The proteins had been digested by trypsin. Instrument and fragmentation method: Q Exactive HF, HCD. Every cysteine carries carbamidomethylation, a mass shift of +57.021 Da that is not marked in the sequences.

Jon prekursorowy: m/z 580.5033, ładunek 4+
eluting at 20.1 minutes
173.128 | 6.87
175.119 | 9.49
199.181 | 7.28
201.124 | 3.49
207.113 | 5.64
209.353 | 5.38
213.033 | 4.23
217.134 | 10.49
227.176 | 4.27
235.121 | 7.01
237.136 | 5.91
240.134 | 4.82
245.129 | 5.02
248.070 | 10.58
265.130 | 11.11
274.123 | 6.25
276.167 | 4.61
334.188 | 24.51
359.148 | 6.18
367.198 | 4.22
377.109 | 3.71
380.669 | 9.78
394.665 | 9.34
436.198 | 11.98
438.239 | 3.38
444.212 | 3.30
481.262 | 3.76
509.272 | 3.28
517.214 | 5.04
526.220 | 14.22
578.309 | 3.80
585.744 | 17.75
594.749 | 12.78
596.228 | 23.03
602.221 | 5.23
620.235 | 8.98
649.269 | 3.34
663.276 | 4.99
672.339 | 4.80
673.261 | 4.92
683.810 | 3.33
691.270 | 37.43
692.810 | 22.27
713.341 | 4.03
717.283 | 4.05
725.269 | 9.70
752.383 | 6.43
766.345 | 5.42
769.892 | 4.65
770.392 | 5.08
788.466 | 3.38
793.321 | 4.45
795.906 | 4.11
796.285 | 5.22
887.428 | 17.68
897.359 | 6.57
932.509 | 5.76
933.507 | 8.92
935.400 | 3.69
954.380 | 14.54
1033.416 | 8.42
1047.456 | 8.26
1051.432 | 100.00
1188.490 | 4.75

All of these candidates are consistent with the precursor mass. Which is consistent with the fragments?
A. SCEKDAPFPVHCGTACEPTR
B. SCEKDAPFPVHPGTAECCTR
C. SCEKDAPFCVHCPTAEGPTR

The answer is B, SCEKDAPFPVHPGTAECCTR. Looking at matched b and y ions, we get 14 for A, 19 for B and 10 for C.

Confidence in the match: firm, 99%
Peaks accounted for: 175.119 -> y1; 276.167 -> y2; 436.198 -> y3; 596.228 -> y4; 725.269 -> y5; 897.359 -> y7; 954.380 -> y8; 1051.432 -> y9; 526.220 -> y9++; 1188.490 -> y10; 594.749 -> y10++; 692.810 -> y12++; 766.345 -> y13++; 248.070 -> b2; 377.109 -> b3; 620.235 -> b5; 691.270 -> b6; 394.665 -> b7++; 935.400 -> b8; 1033.416 -> y9-H2O; 517.214 -> y9-H2O++; 585.744 -> y10-H2O++; 683.810 -> y12-H2O++; 602.221 -> b5-H2O; 673.261 -> b6-H2O; 663.276 -> a6; 217.134 -> int(PF-CO); 235.121 -> int(HP); 237.136 -> int(VH); 245.129 -> int(PF); 334.188 -> int(PVH); 444.212 -> int(EKDA); 578.309 -> int(PFPVH)
Probable co-eluting peptide: ICSQYAAYGK, charge 2, m/z 580.77; its peaks: 274.123 -> b2; 367.198 -> y3; 509.272 -> y5; 672.339 -> y6; 887.428 -> y8; 1047.456 -> y9